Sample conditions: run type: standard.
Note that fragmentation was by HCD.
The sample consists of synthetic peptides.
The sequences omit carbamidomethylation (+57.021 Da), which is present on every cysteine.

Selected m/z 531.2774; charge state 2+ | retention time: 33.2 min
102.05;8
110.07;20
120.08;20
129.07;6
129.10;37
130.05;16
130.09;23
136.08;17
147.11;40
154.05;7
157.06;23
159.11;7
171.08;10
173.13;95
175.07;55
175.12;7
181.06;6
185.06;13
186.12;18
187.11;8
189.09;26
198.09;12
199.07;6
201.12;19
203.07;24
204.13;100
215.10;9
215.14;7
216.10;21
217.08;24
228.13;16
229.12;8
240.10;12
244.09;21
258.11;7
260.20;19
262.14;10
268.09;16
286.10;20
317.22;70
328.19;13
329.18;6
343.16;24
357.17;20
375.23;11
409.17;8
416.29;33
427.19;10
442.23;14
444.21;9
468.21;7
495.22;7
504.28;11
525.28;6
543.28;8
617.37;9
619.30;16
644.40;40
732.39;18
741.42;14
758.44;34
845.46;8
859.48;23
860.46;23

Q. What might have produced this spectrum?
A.
1. DSTNLDVLGK (99%)

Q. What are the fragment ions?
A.
147.11  y1
204.13  y2
317.22  y3
416.29  y4
644.40  y6
758.44  y7
203.07  b2
129.10  y1-H2O
130.09  y1-NH3
186.12  y2-H2O
187.11  y2-NH3
741.42  y7-NH3
185.06  b2-H2O
286.10  b3-H2O
175.07  a2
328.19  int LDV
329.18  int TNL
343.16  int NLD
442.23  int NLDV
444.21  int TNLD